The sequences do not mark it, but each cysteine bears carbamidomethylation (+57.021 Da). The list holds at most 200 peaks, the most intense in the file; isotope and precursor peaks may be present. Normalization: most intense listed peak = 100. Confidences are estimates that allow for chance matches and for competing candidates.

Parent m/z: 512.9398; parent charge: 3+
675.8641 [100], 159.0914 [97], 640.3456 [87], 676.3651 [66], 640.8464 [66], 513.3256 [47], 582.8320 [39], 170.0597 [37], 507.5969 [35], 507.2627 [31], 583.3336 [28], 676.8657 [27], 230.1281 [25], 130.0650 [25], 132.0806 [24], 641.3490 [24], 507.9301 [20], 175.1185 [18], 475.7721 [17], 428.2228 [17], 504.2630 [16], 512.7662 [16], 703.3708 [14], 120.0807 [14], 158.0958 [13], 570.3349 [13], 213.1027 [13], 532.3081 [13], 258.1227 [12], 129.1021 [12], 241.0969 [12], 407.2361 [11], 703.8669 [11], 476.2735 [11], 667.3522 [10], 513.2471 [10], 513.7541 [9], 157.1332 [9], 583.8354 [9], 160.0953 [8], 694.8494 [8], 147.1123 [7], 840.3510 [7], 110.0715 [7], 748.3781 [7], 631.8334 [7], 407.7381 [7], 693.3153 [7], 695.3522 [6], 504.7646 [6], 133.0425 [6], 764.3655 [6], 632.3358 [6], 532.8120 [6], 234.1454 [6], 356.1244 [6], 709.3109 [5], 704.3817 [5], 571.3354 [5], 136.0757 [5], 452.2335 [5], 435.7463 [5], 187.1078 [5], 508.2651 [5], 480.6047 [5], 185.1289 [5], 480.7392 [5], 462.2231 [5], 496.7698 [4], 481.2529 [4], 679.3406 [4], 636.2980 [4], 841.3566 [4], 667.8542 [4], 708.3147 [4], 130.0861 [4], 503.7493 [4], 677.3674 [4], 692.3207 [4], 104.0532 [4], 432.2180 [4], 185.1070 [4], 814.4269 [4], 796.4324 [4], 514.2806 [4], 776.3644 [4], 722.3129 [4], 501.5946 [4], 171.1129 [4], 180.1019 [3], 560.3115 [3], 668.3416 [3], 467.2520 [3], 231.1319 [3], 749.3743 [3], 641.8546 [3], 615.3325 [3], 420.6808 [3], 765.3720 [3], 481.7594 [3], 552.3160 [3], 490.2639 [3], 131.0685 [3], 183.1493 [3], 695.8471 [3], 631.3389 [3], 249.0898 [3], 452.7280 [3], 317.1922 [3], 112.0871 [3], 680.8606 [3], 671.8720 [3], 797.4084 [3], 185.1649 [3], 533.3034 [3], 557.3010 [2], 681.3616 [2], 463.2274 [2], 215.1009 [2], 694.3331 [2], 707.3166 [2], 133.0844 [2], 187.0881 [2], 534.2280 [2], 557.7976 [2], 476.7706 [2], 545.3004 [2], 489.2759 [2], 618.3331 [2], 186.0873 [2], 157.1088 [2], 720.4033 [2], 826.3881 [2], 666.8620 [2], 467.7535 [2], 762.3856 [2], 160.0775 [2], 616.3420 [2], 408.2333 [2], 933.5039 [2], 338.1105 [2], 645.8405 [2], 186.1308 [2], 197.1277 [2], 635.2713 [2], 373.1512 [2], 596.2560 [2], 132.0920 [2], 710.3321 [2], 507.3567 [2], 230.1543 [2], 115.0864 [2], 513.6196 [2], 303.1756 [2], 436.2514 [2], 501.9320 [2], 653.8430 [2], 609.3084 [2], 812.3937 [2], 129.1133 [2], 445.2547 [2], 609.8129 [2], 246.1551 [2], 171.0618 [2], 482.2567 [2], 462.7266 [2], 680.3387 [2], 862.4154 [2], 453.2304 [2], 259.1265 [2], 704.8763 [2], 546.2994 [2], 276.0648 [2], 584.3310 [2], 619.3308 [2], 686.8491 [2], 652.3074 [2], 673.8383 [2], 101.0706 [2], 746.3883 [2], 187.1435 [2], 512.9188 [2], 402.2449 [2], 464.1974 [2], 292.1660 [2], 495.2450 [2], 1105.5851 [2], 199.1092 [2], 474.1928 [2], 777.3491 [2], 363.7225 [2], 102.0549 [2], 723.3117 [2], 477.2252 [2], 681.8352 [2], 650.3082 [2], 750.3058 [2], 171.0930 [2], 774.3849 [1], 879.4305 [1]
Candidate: WADTIHSRPAVQR (99%)
Mods: none | Elemental formula: C67H105N23O19 | Share of listed intensity explained: 54% | Precursor neutral mass: 1535.798 Da | Order taken from the database: I5-H6, P9-A10
Peak identities: 675.8641 y12^2+, 159.0914 W immonium, 640.3456 y11^2+, 676.3651 y12^2+ 13C, 640.8464 y11^2+ 13C, 582.8320 y10^2+, 507.5969 precursor-17^3+ 13C, 507.2627 precursor-17^3+, 583.3336 y10^2+ 13C, 676.8657 y12^2+ 13C2, 230.1281 a2, 641.3490 y11^2+ 13C2, 507.9301 precursor-17^3+ 13C2, 175.1185 y1, 570.3349 y5, 532.3081 y9^2+, 258.1227 b2, 407.2361 y7^2+, 667.3522 y12-17^2+, 583.8354 y10^2+ 13C2, 160.0953 W immonium 13C, 110.0715 H immonium, 631.8334 y11-17^2+, 407.7381 y7^2+ 13C, 632.3358 y11-17^2+ 13C, 532.8120 y9^2+ 13C, 571.3354 y5 13C, 508.2651 precursor-17^3+ 13C3, 667.8542 y12-17^2+ 13C, 677.3674 y12^2+ 13C3, 171.1129 int AV, 467.2520 y8-17^2+, 231.1319 a2 13C, 641.8546 y11^2+ 13C3, 631.3389 y11-18^2+, 112.0871 R-17 immonium, 157.1088 y1-18, 666.8620 y12-18^2+, 467.7535 y8-17^2+ 13C, 933.5039 y8-17, 373.1512 b3, 303.1756 y2, 609.3084 b11-17^2+, 129.1133 R immonium, 609.8129 b11-17^2+ 13C, 259.1265 b2 13C, 101.0706 Q immonium, 402.2449 y3, 474.1928 b4, 363.7225 y6^2+

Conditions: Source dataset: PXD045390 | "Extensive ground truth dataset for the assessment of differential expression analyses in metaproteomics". The digestion used trypsin. Fragmentation by HCD; spectra measured on Orbitrap Exploris 480.